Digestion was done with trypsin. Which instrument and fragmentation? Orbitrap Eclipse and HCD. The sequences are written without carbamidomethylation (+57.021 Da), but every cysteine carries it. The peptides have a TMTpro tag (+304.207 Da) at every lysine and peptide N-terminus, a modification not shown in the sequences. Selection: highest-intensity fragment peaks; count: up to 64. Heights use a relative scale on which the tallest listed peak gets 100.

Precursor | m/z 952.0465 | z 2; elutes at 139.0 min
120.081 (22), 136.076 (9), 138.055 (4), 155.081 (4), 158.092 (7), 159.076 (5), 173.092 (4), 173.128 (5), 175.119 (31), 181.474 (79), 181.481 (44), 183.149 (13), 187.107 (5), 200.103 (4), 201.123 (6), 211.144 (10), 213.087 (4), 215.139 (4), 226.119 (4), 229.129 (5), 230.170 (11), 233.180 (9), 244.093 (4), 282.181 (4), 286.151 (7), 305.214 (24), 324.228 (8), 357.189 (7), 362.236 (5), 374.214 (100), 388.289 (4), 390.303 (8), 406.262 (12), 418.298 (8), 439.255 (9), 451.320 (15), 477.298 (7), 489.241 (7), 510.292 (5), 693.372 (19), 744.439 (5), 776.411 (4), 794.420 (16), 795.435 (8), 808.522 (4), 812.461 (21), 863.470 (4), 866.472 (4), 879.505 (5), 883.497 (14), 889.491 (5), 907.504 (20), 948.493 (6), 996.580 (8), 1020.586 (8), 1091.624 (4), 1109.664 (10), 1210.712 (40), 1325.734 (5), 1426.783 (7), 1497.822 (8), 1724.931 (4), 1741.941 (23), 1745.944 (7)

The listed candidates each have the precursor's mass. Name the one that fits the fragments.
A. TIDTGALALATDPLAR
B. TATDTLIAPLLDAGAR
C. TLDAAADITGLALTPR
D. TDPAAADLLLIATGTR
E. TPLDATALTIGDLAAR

Selected: B, TATDTLIAPLLDAGAR.

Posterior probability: 99%
What each peak is: y4 at 374.21, y12 at 1210.71, y1 at 175.12, tag ion at 305.21, y8 at 812.46, b6 at 907.50, b4 at 693.37, b5 at 794.42, y9 at 883.50, int. PL-CO at 183.15, b1 at 406.26, int. PL at 211.14, y11 at 1109.66, int. PLLD at 439.26, int. PLL at 324.23, y15 at 1497.82, y10 at 996.58, y8-NH3 at 795.44, b7 at 1020.59, y5 at 489.24, y14 at 1426.78, b2 at 477.30, y4-NH3 at 357.19, y3-NH3 at 286.15, y1-NH3 at 158.09, y2-NH3 at 229.13, int. PLLDA at 510.29, b6-H2O at 889.49, a6 at 879.51, y13 at 1325.73, b5-H2O at 776.41, int. AT at 173.09, int. AT-H2O at 155.08, int. IAP at 282.18, int. DAG at 244.09, int. TL at 215.14, b8 at 1091.62, int. AGA at 200.10, y9-NH3 at 866.47